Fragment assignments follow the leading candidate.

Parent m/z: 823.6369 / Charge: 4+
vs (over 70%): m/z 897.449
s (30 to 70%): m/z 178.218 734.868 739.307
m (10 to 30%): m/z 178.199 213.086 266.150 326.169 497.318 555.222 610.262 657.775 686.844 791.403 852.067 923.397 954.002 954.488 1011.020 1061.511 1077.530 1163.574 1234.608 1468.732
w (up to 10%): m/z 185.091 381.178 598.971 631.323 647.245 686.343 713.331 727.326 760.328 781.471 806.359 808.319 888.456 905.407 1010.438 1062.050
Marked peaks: y(15)^2 = 897.449; b(7) = 739.307; y(12)^2 = 734.868; y(12) = 1468.732; PPAC(cam)E internal = 555.222; y(13)^2 = 791.403; y(10) = 1234.608; b(6) = 610.262; y(9) = 1163.574; PPA internal = 266.150; LPD internal = 326.169; y(4) = 497.318; y(11)^2 isotope = 686.844; PD internal = 213.086; y(16)^2 = 954.002; b(9) = 923.397; y(17)^2 = 1011.020; b(10) = 1010.438; y(11)^2 = 686.343; y(15)-H2O^2 = 888.456; PSSC(cam)TN internal = 647.245; b(2) = 185.091
Putative peptide: PSPPAC(cam)EPSSC(cam)TNLPDIPHASWETYPRPK, 99%
Chemical formula: C144H215N39O46S2 | Mass error: +1.8 ppm | Share of listed intensity explained: 66% | Backbone bonds with an ion: 14 of 28 | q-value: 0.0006 | Observed mass: 3290.518 Da | Specificity: one end was not made by the enzyme

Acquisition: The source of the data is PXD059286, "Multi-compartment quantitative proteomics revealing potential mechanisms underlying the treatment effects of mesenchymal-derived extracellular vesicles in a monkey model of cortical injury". Sampled organism(s): Macaca mulatta. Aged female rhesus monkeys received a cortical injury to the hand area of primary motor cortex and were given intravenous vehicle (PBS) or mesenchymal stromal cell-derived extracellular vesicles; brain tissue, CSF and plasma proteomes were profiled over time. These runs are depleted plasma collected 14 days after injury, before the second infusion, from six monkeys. Conditions of this sample: material: depleted plasma; health: cortical injury of primary motor cortex; time: 14 days after injury (before second infusion). The digestion used trypsin. Acquisition details: instrument Orbitrap Fusion Lumos, fragmentation HCD.